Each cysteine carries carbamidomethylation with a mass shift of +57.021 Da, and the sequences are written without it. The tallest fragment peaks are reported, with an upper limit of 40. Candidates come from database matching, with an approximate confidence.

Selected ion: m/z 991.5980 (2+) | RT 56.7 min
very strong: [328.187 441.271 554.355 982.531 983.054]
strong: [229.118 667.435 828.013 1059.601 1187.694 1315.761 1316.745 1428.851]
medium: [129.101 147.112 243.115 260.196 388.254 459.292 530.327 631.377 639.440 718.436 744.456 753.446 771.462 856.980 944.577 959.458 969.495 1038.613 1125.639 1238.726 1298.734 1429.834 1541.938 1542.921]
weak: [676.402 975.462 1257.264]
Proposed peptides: {"DLVLLLQKDSLLTAAQLK": 0.99}
Mods: none | Chemical formula: C90H160N22O27 | Monoisotopic mass: 1981.1823 Da | Mass error: -0.4 ppm | Matched intensity: 74% | Backbone bonds with an ion: 16 of 17 | Neutral mass: 1981.181 Da
Ions assigned: 129.10 is y1-H2O, 147.11 is y1, 229.12 is b2, 260.20 is y2, 328.19 is b3, 388.25 is y3, 441.27 is b4, 459.29 is y4, 530.33 is y5, 554.36 is b5, 631.38 is y6, 639.44 is a6, 667.44 is b6, 676.40 is b12 2+, 744.46 is y7, 753.45 is b14-H2O 2+, 771.46 is y14 2+, 828.01 is y15 2+, 944.58 is y9, 1038.61 is b9, 1059.60 is y10, 1125.64 is b10, 1187.69 is y11, 1238.73 is b11, 1298.73 is y12-NH3, 1315.76 is y12, 1428.85 is y13, 1541.94 is y14

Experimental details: Recorded for this sample: run type: standard. Fragment ions were generated by HCD. These are synthetic peptides, not a digest.